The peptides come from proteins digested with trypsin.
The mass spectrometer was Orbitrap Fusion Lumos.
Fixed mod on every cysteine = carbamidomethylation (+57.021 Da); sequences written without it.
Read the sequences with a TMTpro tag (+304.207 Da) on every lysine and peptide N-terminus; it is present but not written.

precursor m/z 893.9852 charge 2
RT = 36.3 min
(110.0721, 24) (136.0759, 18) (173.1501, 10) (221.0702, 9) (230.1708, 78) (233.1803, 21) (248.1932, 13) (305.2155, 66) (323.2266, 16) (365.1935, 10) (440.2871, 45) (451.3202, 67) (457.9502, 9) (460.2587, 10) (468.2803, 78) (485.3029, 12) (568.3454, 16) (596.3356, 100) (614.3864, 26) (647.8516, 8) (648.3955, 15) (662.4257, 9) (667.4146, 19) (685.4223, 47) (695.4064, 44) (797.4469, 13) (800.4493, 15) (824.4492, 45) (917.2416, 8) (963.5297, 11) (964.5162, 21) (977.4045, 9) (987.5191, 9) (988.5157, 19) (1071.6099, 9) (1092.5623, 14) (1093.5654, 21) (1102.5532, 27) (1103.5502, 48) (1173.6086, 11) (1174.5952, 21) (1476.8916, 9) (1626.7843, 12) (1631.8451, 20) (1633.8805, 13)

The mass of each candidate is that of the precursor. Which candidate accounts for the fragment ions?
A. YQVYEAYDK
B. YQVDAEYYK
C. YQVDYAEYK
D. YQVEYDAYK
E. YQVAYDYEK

It is D, YQVEYDAYK.

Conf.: 99%
Assigned peaks: 136.0759 (immonium Y); 305.2155 (whole tag); 440.2871 (a1); 451.3202 (y1); 468.2803 (b1); 568.3454 (a2); 596.3356 (b2); 614.3864 (y2); 667.4146 (a3); 685.4223 (y3); 695.4064 (b3); 800.4493 (y4); 824.4492 (b4); 963.5297 (y5); 987.5191 (b5); 1092.5623 (y6); 1102.5532 (b6); 1173.6086 (y7-H2O); 1174.5952 (y7-NH3)